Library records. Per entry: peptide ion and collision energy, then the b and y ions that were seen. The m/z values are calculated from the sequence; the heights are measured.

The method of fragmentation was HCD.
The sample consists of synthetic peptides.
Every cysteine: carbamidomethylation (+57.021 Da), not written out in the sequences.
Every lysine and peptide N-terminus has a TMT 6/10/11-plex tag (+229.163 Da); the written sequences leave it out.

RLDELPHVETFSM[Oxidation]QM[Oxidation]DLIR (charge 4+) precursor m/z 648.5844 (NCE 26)
440.249/100 = b9^3+
473.931/87 = b10^3+
545.814/87 = b7^2+
791.408/50 = y6
659.869/45 = b9^2+
663.349/39 = y5
551.965/37 = b12^3+
783.927/35 = b11^2+
516.314/33 = y4
1025.475/33 = y8
175.119/32 = y1
643.663/32 = b14^3+
522.954/28 = b11^3+
827.444/26 = b12^2+
710.393/25 = b10^2+
513.241/24 = y8^2+
397.235/22 = b8^3+
469.725/22 = y7^2+
731.017/21 = b16^3+
364.212/20 = b7^3+
938.443/20 = y7
900.961/19 = b13^2+
637.299/18 = y10^2+
288.203/17 = y2
401.287/15 = y3
477.285/14 = b6^2+
586.776/14 = y9^2+
768.712/14 = b17^3+
600.977/13 = b13^3+
307.695/12 = b3^2+
692.675/12 = b15^3+
806.406/10 = b18^3+
1273.592/10 = y10

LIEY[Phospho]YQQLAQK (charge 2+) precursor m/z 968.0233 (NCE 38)
343.254/100 = b1
376.276/63 = y1
575.371/59 = y3
456.338/53 = b2
585.381/52 = b3
504.334/45 = y2
688.456/29 = y4
828.411/26 = b4
1119.532/18 = b6
816.514/17 = y5
1247.591/16 = b7
991.474/15 = b5
944.573/12 = y6
1360.675/12 = b8
1107.636/10 = y7
1431.712/6 = b9
1350.666/4 = y8
1479.708/4 = y9
1592.792/4 = y10
1559.771/2 = b10

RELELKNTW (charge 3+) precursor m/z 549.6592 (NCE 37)
671.416/100 = b7^2+
379.224/95 = b4^2+
205.097/70 = y1
614.395/63 = b6^2+
306.145/61 = y2
777.446/61 = y4
757.441/51 = b4
890.530/46 = y5
870.525/45 = b5
258.161/43 = b2^2+
386.271/28 = b1
721.940/28 = b8^2+
193.639/23 = b1^2+
515.314/16 = b2
628.398/15 = b3
1132.656/15 = y7
314.703/12 = b3^2+
1019.572/11 = y6

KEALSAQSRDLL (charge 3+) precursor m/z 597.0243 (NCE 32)
394.258/100 = b3^2+
358.739/98 = b2^2+
450.800/87 = b4^2+
593.863/79 = b7^2+
889.474/62 = y8
494.316/56 = b5^2+
529.834/43 = b6^2+
637.379/34 = b8^2+
802.442/33 = y7
294.218/31 = b1^2+
1002.558/30 = y9
1073.595/30 = y10
132.102/16 = y1
731.405/15 = y6
603.346/13 = y5
1202.638/13 = y11
772.943/10 = b10^2+
245.186/7 = y2

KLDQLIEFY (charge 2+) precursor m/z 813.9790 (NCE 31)
649.908/100 = b7^2+
528.845/57 = b5^2+
585.387/52 = b6^2+
723.442/23 = b8^2+
472.302/21 = b4^2+
329.150/8 = y2
815.539/8 = b3
1056.682/8 = b5
182.081/6 = y1
1169.766/6 = b6
943.598/5 = b4
1298.808/5 = b7
587.428/3 = b1